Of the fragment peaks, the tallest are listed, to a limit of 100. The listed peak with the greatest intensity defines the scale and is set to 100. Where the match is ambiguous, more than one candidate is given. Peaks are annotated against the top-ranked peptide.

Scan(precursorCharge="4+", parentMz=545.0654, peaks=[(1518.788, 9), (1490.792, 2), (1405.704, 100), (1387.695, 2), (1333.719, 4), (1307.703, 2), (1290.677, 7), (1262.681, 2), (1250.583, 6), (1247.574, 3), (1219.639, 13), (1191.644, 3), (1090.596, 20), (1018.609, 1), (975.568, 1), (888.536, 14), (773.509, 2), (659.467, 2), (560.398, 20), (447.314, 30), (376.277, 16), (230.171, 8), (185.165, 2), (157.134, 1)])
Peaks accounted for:
y1 376.277
y2 447.314
y3 560.398
y4 659.467
b2 773.509
b3 888.536
b4 975.568
b5 1090.596
b6 1219.639
b7 1290.677
b8 1405.704
b9 1518.788
b8-H2O 1387.695
a6 1191.644
a7 1262.681
a9 1490.792
intact tag 230.171
Candidate sequences: {"[+229.1629]-WK[+229.1629]DSDEADLVLAK[+229.1629]": 0.99}
Monoisotopic mass: 2176.2348 Da
Intensity explained: 93%
Bonds covered: 11 of 12
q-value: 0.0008
Protein: Chromobox protein homolog 3 (CBX3, Q13185)
Position in protein: 142-154
Species: Homo sapiens
Neutral mass: 2176.232 Da
Residues whose order the peaks leave open: W1-K2

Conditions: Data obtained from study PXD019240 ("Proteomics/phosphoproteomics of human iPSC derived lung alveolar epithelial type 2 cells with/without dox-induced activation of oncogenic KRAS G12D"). Species sampled: Homo sapiens. Sample conditions: strain: iPSC line with NKX2-1 GFP and SFTPC tdTomato reporters; material: iPSC-derived alveolar epithelial type 2 cells; genotype: doxycycline-inducible KRAS G12D in AAVS1; extract: whole proteome; tmt mix: doxycycline vs vehicle. Enzyme: trypsin. The instrument was Q Exactive HF-X. Processing: isotope clusters collapsed and converted to charge 1; other peaks left as measured.